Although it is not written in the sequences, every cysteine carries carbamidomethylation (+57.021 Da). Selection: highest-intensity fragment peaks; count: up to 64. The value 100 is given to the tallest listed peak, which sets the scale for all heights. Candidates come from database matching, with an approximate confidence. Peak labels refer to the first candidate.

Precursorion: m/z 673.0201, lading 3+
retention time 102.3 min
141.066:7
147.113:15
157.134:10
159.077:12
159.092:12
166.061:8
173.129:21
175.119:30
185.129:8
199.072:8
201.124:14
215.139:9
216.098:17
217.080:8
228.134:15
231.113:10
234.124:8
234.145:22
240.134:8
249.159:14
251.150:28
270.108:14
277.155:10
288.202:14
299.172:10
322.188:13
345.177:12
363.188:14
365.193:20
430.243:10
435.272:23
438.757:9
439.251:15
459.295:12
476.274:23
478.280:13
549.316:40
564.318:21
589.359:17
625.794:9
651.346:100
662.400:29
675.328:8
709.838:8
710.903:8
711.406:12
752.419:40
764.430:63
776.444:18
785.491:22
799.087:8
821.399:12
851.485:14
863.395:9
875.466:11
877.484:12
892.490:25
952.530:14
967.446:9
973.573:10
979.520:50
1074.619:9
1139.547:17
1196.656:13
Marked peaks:
752.419	y6
476.274	y4
234.145	y2
589.359	y5
147.113	y1
952.530	y8
851.485	y7
363.188	y3
270.108	b3-H2O
1196.656	y10
821.399	b7
345.177	y3-H2O
159.077	b2
141.066	b2-H2O
First choice: ASEYIKEPFTVYLIESK
Certainty: high
Formula: C95H145N19O29; Precursor mass error: -3.5 ppm; Share of listed intensity explained: 21%; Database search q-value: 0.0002; Source protein: PX domain-containing protein (NEMVEDRAFT_v1g246794, A7SQP0); Residues: 36-52; Precursor neutral mass: 2016.038 Da
Probably co-isolated: IHNLALNTCSQLSELFR (3+, m/z 672.68): y1 175.119, b2 251.150, y2 322.188, b3 365.193, y3 435.272, b4 478.280, b5 549.316, y4 564.318, y5 651.346, b6 662.400, y6 764.430, b7 776.444, b8 877.484, y7 892.490, y8 979.520, y9 1139.547

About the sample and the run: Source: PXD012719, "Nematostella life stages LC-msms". Species sampled: Nematostella vectensis. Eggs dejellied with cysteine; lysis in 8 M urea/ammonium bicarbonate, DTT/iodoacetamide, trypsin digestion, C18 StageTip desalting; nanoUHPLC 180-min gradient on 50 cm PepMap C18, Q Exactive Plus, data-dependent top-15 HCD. Proteins were digested with trypsin. Fragmentation technique: HCD.